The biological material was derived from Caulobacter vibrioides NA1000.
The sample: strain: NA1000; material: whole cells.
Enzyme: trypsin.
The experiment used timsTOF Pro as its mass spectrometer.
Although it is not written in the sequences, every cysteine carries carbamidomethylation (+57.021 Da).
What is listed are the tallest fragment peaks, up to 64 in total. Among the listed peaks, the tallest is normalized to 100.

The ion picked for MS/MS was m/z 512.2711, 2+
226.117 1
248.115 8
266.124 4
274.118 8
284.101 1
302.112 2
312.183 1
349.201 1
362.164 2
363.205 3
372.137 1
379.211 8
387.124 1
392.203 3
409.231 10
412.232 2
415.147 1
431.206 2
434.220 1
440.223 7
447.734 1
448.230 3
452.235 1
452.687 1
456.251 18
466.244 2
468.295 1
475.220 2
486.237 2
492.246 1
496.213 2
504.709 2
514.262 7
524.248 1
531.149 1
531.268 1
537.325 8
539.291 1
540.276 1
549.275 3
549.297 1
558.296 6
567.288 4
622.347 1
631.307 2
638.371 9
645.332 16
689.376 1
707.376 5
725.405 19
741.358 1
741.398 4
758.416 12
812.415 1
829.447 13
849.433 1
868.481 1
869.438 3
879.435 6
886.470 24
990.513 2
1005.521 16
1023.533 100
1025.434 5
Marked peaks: {"b3-H2O+": 248.12, "b3+": 266.12, "b4+": 379.21, "y4-NH3+": 440.22, "b5-H2O+": 448.23, "b5+": 466.24, "a6+": 539.29, "b6-H2O+": 549.28, "y5+": 558.30, "b6+": 567.29, "y6+": 645.33, "y7-NH3+": 741.40, "y7+": 758.42, "y8-NH3+": 812.42, "y8+": 829.45, "b9+": 849.43, "y9-H2O+": 868.48, "y9-NH3+": 869.44, "y9+": 886.47, "precursor+": 1023.53}
ID: HGALSTPQGR
Confidence: 99%
Alternatives: none found
Mods: none
Formula: C42H70N16O14
Monoisotopic mass: 1022.5257 Da
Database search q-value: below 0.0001
Source protein: histidine kinase (CCNA_00665, A0A0H3C5B0)
Protein positions: 293-302
Species: Caulobacter vibrioides
Measured neutral mass: 1022.528 Da
Stretches of unproven order: P7-G9